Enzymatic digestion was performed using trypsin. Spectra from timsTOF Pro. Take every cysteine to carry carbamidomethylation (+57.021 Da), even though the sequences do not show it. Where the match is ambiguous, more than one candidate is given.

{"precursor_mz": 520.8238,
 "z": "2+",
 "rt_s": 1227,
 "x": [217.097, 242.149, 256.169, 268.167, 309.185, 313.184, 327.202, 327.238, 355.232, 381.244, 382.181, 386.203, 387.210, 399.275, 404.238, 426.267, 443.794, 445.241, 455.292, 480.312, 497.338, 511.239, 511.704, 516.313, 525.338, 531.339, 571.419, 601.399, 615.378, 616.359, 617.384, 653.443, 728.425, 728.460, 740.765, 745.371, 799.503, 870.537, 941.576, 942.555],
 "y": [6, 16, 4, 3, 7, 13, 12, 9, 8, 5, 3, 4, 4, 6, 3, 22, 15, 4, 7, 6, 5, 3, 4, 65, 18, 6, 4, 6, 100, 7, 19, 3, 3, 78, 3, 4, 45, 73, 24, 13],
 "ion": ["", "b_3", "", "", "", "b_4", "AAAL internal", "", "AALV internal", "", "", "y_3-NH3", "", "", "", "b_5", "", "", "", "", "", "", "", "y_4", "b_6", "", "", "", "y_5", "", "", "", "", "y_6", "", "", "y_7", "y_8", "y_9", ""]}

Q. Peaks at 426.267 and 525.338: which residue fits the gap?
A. The observed gap, 99.071, agrees with the residue mass of valine (V), 99.068.

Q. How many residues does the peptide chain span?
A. Residue count: 10.

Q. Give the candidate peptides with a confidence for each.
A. VAAALVLLDR
Conf.: 99%

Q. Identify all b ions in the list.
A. b3, b4, b5 and b6.

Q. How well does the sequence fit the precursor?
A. The m/z should be 520.8268 in theory, so the error is -5.7 ppm.

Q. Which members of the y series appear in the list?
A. y4, y5, y6, y7, y8 and y9.